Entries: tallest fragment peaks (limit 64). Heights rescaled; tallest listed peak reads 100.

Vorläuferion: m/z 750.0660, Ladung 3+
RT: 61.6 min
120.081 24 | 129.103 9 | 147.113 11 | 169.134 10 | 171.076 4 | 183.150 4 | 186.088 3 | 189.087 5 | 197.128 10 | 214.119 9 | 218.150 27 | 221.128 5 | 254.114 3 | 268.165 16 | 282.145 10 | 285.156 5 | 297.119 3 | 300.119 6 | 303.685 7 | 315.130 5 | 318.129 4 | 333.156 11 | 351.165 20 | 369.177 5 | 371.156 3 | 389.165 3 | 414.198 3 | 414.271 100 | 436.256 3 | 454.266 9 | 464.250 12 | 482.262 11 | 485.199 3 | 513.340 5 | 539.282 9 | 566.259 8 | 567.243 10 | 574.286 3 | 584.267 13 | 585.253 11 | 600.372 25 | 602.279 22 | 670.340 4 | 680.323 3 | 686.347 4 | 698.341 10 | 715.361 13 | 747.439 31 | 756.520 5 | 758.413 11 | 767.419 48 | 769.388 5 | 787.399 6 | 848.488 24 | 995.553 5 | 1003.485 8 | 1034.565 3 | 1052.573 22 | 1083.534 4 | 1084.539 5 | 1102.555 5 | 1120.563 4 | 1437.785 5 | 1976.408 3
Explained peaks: 414.271 is y4+ | 767.419 is y15++ | 747.439 is y7+ | 218.150 is y2+ | 600.372 is y6+ | 848.488 is y8+ | 120.081 is imm F | 1052.573 is y10+ | 602.279 is b6+ | 268.165 is PVA internal | 584.267 is b6-H2O+ | 715.361 is b7+ | 147.113 is y1+ | 758.413 is y15-H2O++ | 482.262 is PPSSI internal | 585.253 is b6-NH3+ | 698.341 is b7-NH3+ | 197.128 is VP internal | 282.145 is PPS internal | 169.134 is VP-CO internal | 129.103 is y1-H2O+ | 214.119 is NV internal | 539.282 is PPSSIG internal | 300.119 is b3-H2O+ | 315.130 is EAN internal | 285.156 is ANV internal | 995.553 is y9+ | 1084.539 is b11+ iso1 | 513.340 is y5+ | 369.177 is PPSS internal | 189.087 is b2+ | 1083.534 is b11+ | 171.076 is b2-H2O+ | 318.129 is b3+ | 1034.565 is y10-H2O+ | 414.198 is EANV internal | 297.119 is EAN-H2O internal | 371.156 is b4-H2O+ | 389.165 is b4+ | 186.088 is AN internal | 485.199 is b5-H2O+ | 574.286 is a6+
Possible identities:
1) STEANVLPPSSIGFTFSVPVAK, probability 99%
Modified residues: none
Chemical formula: C103H162N24O32
Calculated mass: 2247.1787 Da
Matched intensity: 79%
From protein: Nuclear pore complex protein Nup153 (NUP153, P49790)
Protein positions: 534-555
Residues the ladder does not order: S1-T2, N5-V6, P8-S11, P19-V20

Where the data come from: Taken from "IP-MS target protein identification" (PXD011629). Recorded for this sample: material: SDS-PAGE gel band of immunoprecipitate; treatment: immunoprecipitation with monoclonal antibody; extract: antibody pull-down, in-gel digest. Cleavage enzyme: trypsin. Ion dissociation was performed by HCD.